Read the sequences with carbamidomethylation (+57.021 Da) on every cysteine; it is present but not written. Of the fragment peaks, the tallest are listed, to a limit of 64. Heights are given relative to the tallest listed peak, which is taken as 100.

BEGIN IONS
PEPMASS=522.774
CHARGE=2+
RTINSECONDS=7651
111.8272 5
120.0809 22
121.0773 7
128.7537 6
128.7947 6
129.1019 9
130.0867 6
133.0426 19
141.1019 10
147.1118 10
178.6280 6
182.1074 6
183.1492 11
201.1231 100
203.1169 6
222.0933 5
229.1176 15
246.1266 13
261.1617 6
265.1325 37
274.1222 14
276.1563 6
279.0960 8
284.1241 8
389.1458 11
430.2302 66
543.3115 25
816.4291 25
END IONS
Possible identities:
1. DICLLPGEK (0.99)
Modifications: only the fixed ones
Molecular formula: C45H77N11O15S
Calculated mass: 1043.5321 Da
Residues the ladder does not order: D1-I2, P6-G7
Matched peaks: y1-H2O+ at 129.1019, y1-NH3+ at 130.0867, imm C(cam) at 133.0426, y1+ at 147.1118, a2+ at 201.1231, b2+ at 229.1176, internal IC-CO at 246.1266, internal IC at 274.1222, y2+ at 276.1563, internal PGE at 284.1241, b3+ at 389.1458, y4+ at 430.2302, y5+ at 543.3115, y7+ at 816.4291

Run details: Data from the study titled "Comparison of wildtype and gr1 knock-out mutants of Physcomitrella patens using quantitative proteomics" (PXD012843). The sample under study is from Physcomitrium patens. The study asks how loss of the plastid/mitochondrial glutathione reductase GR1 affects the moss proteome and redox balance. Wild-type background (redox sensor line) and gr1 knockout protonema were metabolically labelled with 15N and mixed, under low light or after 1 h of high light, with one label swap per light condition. Sample conditions: material: protonema; treatment: low light; mixed genotypes: wild type background (plastid roGFP2 sensor line) and gr1 knockout. Proteolytic enzyme: trypsin. These are HCD spectra acquired on Q Exactive.